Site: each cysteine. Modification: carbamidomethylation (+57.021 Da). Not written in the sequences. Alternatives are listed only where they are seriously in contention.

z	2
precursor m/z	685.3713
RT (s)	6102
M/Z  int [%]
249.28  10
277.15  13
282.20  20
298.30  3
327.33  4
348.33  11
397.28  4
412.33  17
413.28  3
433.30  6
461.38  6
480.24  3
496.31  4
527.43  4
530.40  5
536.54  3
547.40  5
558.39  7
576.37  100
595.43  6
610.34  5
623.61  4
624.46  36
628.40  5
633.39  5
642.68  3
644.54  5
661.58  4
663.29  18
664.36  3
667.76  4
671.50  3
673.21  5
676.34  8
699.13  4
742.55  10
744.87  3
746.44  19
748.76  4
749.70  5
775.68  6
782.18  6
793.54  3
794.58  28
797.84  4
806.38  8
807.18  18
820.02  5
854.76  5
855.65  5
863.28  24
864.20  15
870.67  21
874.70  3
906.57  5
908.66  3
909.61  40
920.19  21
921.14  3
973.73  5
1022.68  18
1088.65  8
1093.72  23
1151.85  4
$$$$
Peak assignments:
- y2, 298.30
- y3, 412.33
- y4, 527.43
- y5, 624.46
- y7, 794.58
- y8, 909.61
- y9, 1022.68
- y10, 1093.72
- y10 2+, 547.40
- b2, 277.15
- b3, 348.33
- b4, 461.38
- b5, 576.37
- b7, 746.44
- b5-H2O, 558.39
- b6-H2O, 671.50
- a2, 249.28
- a4, 433.30
- y3 M+1, 413.28
Best candidate: YLALDLGPDNIR(+10)
Posterior probability: 0.99
Other contenders: none
Molecular formula: C55[13C]6H98N12[15N]4O19
Calculated monoisotopic mass: 1368.7277 Da
Precursor error: +0.3 ppm
Matched intensity: 53%
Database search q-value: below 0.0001
Source protein: Enoyl-[acyl-carrier-protein] reductase [NADPH] (NWMN_0881, A0A0H3K7V7)
Residues: 173-184
Species: Staphylococcus aureus
Precursor neutral mass: 1368.728 Da
Stretches of unproven order: Y1-L2, L6-G7, I11-R12

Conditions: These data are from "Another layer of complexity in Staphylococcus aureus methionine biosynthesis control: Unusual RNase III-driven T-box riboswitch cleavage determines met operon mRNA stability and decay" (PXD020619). Species of origin: Staphylococcus aureus subsp. aureus str. Newman. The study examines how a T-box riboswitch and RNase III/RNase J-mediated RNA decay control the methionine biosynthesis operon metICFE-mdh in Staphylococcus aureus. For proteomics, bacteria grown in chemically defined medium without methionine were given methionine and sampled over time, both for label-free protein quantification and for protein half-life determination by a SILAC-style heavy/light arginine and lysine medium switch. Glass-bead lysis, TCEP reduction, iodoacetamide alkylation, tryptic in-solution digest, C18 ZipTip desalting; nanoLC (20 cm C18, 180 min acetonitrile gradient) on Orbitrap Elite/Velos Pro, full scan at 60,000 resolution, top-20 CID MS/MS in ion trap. Digestion: trypsin. MS/MS fragmentation: CID. Low-resolution MS/MS; allow 0.5 m/z on fragment masses.